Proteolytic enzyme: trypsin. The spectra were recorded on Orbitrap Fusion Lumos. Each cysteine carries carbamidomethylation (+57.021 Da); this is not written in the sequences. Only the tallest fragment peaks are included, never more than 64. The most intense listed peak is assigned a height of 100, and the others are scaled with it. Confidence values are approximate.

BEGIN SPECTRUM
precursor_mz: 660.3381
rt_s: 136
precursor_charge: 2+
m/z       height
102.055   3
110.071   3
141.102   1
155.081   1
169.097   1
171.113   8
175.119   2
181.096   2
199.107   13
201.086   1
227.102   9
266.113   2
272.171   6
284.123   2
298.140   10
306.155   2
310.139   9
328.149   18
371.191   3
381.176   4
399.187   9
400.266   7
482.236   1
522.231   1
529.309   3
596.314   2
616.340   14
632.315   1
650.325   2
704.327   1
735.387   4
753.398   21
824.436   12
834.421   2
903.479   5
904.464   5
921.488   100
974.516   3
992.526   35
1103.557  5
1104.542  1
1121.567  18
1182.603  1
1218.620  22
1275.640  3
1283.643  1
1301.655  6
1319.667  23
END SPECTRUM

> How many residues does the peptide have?
12 residues in total.

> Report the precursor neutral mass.
1318.662 Da, found by subtracting 1.00728 from the m/z and multiplying the difference by 2.

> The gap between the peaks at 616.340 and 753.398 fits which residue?
Here the gap is 137.058, a match for histidine (H) with its residue mass of 137.059.

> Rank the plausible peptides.
1. TPEAPAHSEKPR, firm, 99%

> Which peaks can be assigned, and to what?
102.055 [imm. E]; 110.071 [imm. H]; 141.102 [int AP-CO]; 169.097 [int AP]; 171.113 [a2]; 175.119 [y1]; 181.096 [b2-H2O]; 199.107 [b2]; 201.086 [int EA]; 227.102 [int PE]; 272.171 [y2]; 298.140 [int PEA]; 306.155 [int PAH]; 310.139 [b3-H2O]; 328.149 [b3]; 371.191 [a4]; 381.176 [b4-H2O]; 399.187 [b4]; 400.266 [y3]; 482.236 [int HSEK]; 522.231 [int PAHSE]; 529.309 [y4]; 616.340 [y5]; 650.325 [int PAHSEK]; 735.387 [y6-H2O]; 753.398 [y6]; 824.436 [y7]; 903.479 [y8-H2O]; 904.464 [y8-NH3]; 921.488 [y8]; 974.516 [y9-H2O]; 992.526 [y9]; 1103.557 [y10-H2O]; 1104.542 [y10-NH3]; 1121.567 [y10]; 1218.620 [y11]; 1319.667 [prec]

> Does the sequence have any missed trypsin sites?
No, none.

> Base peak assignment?
m/z 921.488 = y8; the last 8 residues (PAHSEKPR), charge 1+.